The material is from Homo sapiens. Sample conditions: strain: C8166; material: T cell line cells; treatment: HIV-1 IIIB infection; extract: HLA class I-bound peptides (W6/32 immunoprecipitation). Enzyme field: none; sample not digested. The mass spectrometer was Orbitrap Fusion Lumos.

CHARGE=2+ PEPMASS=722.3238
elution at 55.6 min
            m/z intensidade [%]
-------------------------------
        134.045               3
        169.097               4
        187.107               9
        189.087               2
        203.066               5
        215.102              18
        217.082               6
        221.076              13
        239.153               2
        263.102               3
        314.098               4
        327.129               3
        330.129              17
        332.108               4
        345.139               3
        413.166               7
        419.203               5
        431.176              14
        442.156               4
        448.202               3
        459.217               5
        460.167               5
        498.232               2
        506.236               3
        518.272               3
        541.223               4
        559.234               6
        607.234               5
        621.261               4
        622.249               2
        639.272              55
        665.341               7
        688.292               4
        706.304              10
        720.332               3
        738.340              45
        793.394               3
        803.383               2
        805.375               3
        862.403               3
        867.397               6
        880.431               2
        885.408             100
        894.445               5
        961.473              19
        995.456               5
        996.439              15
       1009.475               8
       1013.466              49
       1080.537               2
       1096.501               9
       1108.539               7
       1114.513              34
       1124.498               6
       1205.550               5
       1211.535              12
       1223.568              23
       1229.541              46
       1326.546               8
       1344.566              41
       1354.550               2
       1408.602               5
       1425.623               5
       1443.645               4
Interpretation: VDDTQFVRFDSD
Certainty: 0.99
Competing matches: none close
PTMs: none | Monoisotopic mass: 1442.6314 Da | Precursor mass error: +1.1 ppm | Cleavages seen: 11 of 11 | Order taken from the database: none
Explained peaks: 134.045 y1+ | 221.076 y2+ | 639.272 y5+ | 738.340 y6+ | 885.408 y7+ | 1013.466 y8+ | 1114.513 y9+ | 1229.541 y10+ | 1344.566 y11+ | 215.102 b2+ | 330.129 b3+ | 431.176 b4+ | 559.234 b5+ | 706.304 b6+ | 805.375 b7+ | 961.473 b8+ | 1108.539 b9+ | 1223.568 b10+ | 203.066 y2-H2O+ | 621.261 y5-H2O+ | 622.249 y5-NH3+ | 720.332 y6-H2O+ | 867.397 y7-H2O+ | 995.456 y8-H2O+ | 996.439 y8-NH3+ | 498.232 y8-H2O++ | 1096.501 y9-H2O+ | 1211.535 y10-H2O+ | 1326.546 y11-H2O+ | 413.166 b4-H2O+ | 541.223 b5-H2O+ | 688.292 b6-H2O+ | 1205.550 b10-H2O+ | 187.107 a2+ | 1443.645 parent+ | 189.087 DT-CO internal | 217.082 DT internal | 263.102 FD internal | 314.098 DDT-H2O internal | 327.129 DTQ-H2O internal | 332.108 DDT internal | 345.139 DTQ internal | 419.203 RFD internal | 460.167 DDTQ internal | 506.236 RFDS internal | 518.272 VRFD internal